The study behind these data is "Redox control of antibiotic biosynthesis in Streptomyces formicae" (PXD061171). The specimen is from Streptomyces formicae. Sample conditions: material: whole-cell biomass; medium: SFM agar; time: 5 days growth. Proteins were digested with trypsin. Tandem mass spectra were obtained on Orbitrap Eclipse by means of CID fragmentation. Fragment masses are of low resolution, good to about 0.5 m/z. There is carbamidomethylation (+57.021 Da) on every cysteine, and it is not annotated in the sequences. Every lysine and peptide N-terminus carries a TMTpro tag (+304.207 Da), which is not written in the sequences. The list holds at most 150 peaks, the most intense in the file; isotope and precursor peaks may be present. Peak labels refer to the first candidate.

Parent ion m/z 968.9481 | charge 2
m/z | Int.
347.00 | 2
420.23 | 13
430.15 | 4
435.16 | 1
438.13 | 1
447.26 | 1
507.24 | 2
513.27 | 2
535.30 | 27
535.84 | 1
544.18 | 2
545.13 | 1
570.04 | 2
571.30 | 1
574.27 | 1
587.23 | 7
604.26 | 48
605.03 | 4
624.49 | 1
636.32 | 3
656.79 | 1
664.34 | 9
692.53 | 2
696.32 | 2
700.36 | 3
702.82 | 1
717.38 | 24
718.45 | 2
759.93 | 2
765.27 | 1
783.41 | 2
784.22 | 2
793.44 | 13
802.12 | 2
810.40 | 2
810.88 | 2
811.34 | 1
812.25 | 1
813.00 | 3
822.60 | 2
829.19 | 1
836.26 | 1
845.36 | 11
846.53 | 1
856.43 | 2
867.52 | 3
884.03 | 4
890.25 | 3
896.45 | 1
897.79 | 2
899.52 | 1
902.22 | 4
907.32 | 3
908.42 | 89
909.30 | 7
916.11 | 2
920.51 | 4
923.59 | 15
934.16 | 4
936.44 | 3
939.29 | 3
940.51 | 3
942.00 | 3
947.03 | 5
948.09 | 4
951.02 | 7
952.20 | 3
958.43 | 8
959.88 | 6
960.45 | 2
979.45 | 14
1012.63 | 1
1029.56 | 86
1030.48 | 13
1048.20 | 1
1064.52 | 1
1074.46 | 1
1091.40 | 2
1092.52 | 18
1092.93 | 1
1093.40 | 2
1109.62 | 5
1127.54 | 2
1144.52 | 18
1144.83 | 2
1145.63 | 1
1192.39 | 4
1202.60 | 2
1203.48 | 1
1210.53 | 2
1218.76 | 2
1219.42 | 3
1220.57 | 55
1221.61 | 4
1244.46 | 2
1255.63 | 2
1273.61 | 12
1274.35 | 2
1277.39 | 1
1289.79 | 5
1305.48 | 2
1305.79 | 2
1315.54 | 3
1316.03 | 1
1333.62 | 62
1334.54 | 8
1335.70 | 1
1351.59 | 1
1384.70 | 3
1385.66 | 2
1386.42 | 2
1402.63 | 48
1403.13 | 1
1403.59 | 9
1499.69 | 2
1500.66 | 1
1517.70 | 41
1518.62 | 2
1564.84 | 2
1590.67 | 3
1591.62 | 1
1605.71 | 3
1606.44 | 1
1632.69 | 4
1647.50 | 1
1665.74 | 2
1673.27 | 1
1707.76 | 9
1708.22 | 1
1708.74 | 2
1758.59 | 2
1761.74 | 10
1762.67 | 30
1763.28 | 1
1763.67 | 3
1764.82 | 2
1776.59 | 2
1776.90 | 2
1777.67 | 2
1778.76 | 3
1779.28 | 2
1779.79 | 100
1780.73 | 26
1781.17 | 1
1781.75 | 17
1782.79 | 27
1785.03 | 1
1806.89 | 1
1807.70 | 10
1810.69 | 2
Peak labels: {"420.23": "b1", "535.30": "b2", "587.23": "y5-NH3", "604.26": "y5", "636.32": "a3", "664.34": "b3", "700.36": "y6-NH3", "717.38": "y6", "718.45": "y6 isotope", "793.44": "b4", "845.36": "y7", "846.53": "y7 isotope", "908.42": "b5", "909.30": "b5 isotope", "940.51": "y8-H2O", "958.43": "y8", "979.45": "b6", "1029.56": "y9", "1030.48": "y9 isotope", "1092.52": "b7", "1127.54": "y10-NH3", "1144.52": "y10", "1220.57": "b8", "1221.61": "b8 isotope", "1273.61": "y11", "1333.62": "b9", "1334.54": "b9 isotope", "1384.70": "y12-H2O", "1402.63": "y12", "1499.69": "y13-H2O", "1517.70": "y13", "1518.62": "y13 isotope", "1590.67": "b11", "1591.62": "b11 isotope", "1762.67": "b13"}
Call: DDEEDALQLPCGDR, probability 0.99
Elemental formula: C72[13C]7H126N20[15N]2O32S
Error: +0.6 ppm
Cleavages seen: 11 of 13
Protein: Spore coat protein A (KY5_6301, A0A291QHW4)
Location: 217-230
Order not shown by the fragments: P10-C11, G12-D13